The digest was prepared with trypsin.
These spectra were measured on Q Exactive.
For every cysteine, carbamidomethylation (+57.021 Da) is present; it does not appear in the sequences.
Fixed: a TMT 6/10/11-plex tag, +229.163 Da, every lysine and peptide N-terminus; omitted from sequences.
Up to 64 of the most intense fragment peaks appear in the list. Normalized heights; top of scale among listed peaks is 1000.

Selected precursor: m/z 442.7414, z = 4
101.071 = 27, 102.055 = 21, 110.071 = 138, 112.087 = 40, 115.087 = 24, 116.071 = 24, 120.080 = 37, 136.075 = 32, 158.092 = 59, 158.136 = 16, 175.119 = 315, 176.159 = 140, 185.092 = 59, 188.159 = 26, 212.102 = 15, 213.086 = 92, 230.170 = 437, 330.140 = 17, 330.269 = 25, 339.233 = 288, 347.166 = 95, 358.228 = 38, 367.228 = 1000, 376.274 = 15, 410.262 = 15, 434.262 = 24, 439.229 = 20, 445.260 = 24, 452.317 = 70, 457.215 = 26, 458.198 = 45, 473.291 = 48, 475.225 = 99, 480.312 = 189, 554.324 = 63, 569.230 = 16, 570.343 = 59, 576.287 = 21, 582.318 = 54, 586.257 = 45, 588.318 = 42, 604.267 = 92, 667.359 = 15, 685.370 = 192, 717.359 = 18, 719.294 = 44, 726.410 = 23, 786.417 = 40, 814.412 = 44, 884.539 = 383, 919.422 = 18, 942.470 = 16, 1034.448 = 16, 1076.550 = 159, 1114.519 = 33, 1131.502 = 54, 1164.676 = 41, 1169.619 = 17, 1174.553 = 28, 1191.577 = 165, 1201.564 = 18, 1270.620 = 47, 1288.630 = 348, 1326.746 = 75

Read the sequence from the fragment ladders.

With m/z 442.7414 and charge 4+, the precursor has a neutral mass of 1766.936 Da.

y ions in order from the C-terminus, measured from water plus a proton (19.018):
y1 175.119: +156.101 = R
y3 347.166: +172.047 = possibly D + G
y4 475.225: +128.059 = Q
y5 604.267: +129.042 = E
y6 719.294: +115.027 = D
y7 1076.550: +357.256 = K(+229.16)
y8 1191.577: +115.027 = D
y9 1288.630: +97.053 = P
Mass difference, last y ion to MH+: 479.31 = possibly H + L/I, after taking off the terminal +229.16

b series, read from the N-terminus, beginning at a proton (1.007):
b1 367.228: +366.221 = H with the terminal +229.16
b2 480.312: +113.084 = L/I
b? 1164.676: +684.364 = a gap that this step does not resolve

Sequence with mass gaps: HLPDKDEQ<172.047>R. Leu and Ile weigh the same, so both are written L.

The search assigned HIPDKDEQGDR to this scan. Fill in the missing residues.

Gap 172.047 -> GD (172.048)
Peptide mass: 1766.932 Da (calculated).

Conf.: 0.99
Interpreted peaks: 367.228 is b1+ | 230.170 is intact tag | 1288.630 is y9+ | 175.119 is y1+ | 339.233 is a1+ | 685.370 is internal PDKD | 480.312 is b2+ | 1191.577 is y8+ | 1076.550 is y7+ | 110.071 is immonium H | 475.225 is y4+ | 347.166 is y3+ | 604.267 is y5+ | 213.086 is internal PD | 452.317 is a2+ | 158.092 is y1-NH3+ | 570.343 is internal PDK | 185.092 is internal PD-CO | 473.291 is internal DK | 1270.620 is y9-H2O+ | 586.257 is y5-H2O+ | 458.198 is y4-NH3+ | 814.412 is internal PDKDE | 719.294 is y6+ | 588.318 is internal DKD | 1164.676 is b6+ | 112.087 is immonium R-NH3 | 1174.553 is y8-NH3+ | 101.071 is immonium Q | 457.215 is y4-H2O+ | 102.055 is immonium E | 717.359 is internal DKDE | 330.140 is y3-NH3+ | 942.470 is internal PDKDEQ